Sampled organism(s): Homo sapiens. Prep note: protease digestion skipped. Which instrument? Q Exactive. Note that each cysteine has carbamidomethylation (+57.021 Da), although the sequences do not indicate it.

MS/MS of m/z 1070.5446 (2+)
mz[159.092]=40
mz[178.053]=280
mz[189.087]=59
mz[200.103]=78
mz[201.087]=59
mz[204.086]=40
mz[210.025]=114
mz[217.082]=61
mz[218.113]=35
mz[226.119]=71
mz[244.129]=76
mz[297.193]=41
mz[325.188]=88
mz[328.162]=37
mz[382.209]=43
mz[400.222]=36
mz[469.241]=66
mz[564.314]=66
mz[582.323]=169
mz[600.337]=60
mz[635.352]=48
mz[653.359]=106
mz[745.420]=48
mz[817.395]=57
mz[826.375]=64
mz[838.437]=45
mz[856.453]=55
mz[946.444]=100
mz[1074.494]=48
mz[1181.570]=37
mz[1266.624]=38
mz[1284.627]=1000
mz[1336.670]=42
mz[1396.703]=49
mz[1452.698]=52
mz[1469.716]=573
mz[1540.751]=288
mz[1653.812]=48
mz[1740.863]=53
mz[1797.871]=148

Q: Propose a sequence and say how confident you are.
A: {"AATVGSLAGQPLQERAQAWGE": "very strong"}

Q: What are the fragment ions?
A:
159.09  immonium W
200.10  internal AQ
226.12  b3-H2O
244.13  b3
325.19  b4-H2O
382.21  b5-H2O
400.22  b5
469.24  b6-H2O
582.32  b7-H2O
600.34  b7
653.36  b8-H2O
817.40  y7
838.44  b10-H2O
856.45  b10
946.44  y8
1074.49  y9
1266.62  y11-H2O
1284.63  y11
1452.70  y13-NH3
1469.72  y13
1540.75  y14
1653.81  y15
1740.86  y16
1797.87  y17